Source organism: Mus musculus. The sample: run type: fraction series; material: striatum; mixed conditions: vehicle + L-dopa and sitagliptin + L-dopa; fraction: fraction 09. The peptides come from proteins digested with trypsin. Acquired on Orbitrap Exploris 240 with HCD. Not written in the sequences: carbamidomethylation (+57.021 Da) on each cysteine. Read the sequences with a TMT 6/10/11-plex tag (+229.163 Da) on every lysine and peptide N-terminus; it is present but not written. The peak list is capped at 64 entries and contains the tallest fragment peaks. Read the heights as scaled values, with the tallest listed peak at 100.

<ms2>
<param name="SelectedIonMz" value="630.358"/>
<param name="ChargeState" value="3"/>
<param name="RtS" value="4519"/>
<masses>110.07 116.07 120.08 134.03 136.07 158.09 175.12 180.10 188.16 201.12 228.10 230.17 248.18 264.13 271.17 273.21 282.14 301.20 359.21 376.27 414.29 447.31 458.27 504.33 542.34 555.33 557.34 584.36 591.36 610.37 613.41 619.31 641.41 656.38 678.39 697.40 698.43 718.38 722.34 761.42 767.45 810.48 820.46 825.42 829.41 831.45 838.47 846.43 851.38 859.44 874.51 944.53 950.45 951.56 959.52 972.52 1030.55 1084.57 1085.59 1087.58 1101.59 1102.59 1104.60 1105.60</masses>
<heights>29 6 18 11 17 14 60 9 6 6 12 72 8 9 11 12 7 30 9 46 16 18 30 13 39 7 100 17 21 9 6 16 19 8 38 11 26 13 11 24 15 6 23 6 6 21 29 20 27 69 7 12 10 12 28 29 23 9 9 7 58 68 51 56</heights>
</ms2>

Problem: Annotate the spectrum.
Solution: 230.17: cleaved tag; 264.13: internal PPS-H2O; 282.14: internal PPS; 359.21: b1; 376.27: y1; 458.27: b2; 504.33: y2; 557.34: b3; 591.36: y3; 678.39: y4; 761.42: y5-CH4SO; 810.48: a6; 820.46: b6-H2O; 825.42: y5; 838.47: b6; 874.51: y6-CH4SO; 951.56: b7

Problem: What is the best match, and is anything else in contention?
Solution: EVVPPSIIM(+15.99)SSQK, probability 99%

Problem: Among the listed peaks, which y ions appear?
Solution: y1, y2, y3, y4 and y5.

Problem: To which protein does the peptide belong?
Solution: NADH dehydrogenase [ubiquinone] 1 alpha subcomplex subunit 7 (Ndufa7, Q9Z1P6), residues 62 to 74.